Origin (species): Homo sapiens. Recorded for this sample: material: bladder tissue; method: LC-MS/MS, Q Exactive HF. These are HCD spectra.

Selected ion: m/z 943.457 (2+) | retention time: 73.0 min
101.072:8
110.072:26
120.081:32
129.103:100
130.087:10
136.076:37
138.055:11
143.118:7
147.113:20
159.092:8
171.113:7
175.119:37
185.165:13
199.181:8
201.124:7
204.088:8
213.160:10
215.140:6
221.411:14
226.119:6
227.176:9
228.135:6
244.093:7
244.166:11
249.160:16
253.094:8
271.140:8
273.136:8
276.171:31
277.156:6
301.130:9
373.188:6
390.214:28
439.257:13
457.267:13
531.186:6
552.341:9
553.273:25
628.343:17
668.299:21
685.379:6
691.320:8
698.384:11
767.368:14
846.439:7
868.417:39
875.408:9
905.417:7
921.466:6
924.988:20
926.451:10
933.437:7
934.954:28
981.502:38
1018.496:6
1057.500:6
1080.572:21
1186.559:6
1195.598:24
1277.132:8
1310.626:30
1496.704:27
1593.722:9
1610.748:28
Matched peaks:
* 553.273 = y4
* 668.299 = y5 +D
* 767.368 = y6 +V
* 868.417 = y7 +T
* 981.502 = y8 +L
* 1080.572 = y9 +V
* 1195.598 = y10 +D
* 1310.626 = y11 +D
* 1610.748 = y13 +NW
* 276.171 = b2 +FK
* 390.214 = b3 +N
* 691.320 = b5 +WD
* 905.417 = b7 +DV
* 1018.496 = b8 +L
* 1496.704 = b12
* 1593.722 = y13-NH3
* 373.188 = b3-NH3
* 934.954 = precursor-NH3++
* 185.165 = internal-VL-CO
* 201.124 = internal-TV
* 213.160 = internal-VL
* 215.140 = internal-LT
* 273.136 = internal-NW-CO
* 301.130 = internal-NW
* 531.186 = internal-NWDD
* 120.081 = imm(F)
* 136.076 = imm(Y)
* 159.092 = imm(W)
Call: FKNWDDVLTVDYTRN - 99%
Mods: none | Formula: C85H124N22O27 | Calculated mass: 1884.9006 Da | Intensity explained: 52% | Order not shown by the fragments: F1-K2, T13-N15